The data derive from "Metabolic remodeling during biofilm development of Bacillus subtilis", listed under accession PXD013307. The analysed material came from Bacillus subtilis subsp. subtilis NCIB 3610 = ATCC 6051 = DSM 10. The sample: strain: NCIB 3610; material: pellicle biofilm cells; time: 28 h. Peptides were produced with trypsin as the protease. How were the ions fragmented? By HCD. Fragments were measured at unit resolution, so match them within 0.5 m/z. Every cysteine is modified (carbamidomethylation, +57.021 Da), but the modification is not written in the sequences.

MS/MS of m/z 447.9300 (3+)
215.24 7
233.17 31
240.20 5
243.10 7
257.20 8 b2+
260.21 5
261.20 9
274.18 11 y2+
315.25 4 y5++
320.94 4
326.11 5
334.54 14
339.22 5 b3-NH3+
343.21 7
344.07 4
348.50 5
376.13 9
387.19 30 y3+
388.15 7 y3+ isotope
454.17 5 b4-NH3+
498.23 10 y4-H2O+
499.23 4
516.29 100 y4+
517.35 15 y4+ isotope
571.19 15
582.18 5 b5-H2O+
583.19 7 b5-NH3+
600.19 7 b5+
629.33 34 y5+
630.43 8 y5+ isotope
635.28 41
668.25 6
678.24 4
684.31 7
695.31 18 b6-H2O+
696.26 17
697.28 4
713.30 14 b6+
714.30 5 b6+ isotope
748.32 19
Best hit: QKVDELIEIVR (99%)
Intensity explained: 56% | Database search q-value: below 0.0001 | Source protein: Aliphatic sulfonates import ATP-binding protein SsuB (ssuB, P97027)